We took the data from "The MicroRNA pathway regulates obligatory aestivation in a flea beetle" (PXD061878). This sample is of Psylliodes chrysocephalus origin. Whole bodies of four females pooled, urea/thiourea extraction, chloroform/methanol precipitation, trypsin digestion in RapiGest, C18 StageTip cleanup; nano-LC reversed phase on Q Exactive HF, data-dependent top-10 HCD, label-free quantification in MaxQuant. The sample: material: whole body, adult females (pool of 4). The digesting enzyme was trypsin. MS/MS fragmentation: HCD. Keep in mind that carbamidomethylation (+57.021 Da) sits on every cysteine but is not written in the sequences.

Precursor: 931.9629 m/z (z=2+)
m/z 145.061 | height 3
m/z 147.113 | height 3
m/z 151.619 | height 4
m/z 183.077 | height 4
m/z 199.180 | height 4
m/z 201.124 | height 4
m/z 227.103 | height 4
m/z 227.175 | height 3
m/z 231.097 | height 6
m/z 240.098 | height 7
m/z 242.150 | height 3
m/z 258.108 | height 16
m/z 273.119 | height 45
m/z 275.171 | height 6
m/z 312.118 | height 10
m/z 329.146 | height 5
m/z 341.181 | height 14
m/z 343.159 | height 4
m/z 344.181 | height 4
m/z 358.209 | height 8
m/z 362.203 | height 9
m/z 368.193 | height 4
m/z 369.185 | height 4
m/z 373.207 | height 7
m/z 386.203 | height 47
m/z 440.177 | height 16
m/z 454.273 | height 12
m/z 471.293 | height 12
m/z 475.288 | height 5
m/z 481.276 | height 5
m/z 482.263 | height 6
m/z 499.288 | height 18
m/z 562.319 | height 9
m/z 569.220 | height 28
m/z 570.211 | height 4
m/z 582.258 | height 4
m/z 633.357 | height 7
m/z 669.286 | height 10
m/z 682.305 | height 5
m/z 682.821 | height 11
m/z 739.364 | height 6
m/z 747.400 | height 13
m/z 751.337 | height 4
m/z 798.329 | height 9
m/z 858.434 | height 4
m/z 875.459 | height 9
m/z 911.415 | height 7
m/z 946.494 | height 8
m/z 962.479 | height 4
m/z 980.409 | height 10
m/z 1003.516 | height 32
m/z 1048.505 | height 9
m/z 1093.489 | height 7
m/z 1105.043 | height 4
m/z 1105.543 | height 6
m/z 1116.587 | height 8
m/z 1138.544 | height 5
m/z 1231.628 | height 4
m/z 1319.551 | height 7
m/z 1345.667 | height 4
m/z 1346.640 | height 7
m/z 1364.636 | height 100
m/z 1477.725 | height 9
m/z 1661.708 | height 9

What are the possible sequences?
SGQLLPENLIESCTSSK
Confidence: 0.99

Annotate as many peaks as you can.
145.061 = b2; 147.113 = y1; 199.180 = internal-LL-CO; 227.103 = internal-PE; 227.175 = internal-LL; 242.150 = internal-QL; 273.119 = b3; 358.209 = a4; 368.193 = b4-H2O; 386.203 = b4; 471.293 = a5; 481.276 = b5-H2O; 482.263 = b5-NH3; 499.288 = b5; 582.258 = y5; 669.286 = y6; 682.821 = y12++; 739.364 = y13++; 798.329 = y7; 911.415 = y8; 1138.544 = y10; 1364.636 = y12; 1477.725 = y13

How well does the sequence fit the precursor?
The mass error is +1.1 ppm, as the calculated m/z is 931.9618.

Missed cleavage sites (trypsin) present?
Count: 0.

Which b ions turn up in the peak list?
b2, b3, b4 and b5.

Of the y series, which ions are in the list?
y1, y5, y6, y7, y8, y10, y12 and y13.